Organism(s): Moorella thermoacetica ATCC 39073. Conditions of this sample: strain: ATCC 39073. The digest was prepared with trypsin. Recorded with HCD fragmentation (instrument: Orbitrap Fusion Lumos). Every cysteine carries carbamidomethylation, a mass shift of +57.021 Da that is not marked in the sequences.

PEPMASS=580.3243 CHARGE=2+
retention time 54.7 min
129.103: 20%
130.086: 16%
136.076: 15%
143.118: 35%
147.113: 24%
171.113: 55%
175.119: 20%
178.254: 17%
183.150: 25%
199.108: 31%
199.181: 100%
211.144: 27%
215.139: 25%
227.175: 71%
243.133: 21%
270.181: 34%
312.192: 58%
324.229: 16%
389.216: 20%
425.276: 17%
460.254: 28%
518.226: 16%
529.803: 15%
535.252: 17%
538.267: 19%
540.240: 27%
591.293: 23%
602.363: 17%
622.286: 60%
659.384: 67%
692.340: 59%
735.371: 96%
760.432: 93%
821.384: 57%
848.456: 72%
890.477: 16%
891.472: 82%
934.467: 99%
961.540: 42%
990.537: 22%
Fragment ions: y1 at 147.113; y5 at 535.252; y6 at 622.286; y7 at 735.371; y8 at 848.456; y9 at 961.540; y10(2+) at 529.803; b2 at 199.108; b3 at 312.192; b4 at 425.276; y1-H2O at 129.103; y1-NH3 at 130.086; y5-NH3 at 518.226; a2 at 171.113; int. PLI at 324.229
What it could be:
- TPLIISGMAEK (99%)
Mods: none; Calculated monoisotopic mass: 1158.6318 Da; Mass error: +1.9 ppm; Measured neutral mass: 1158.634 Da; Order not shown by the fragments: G7-E10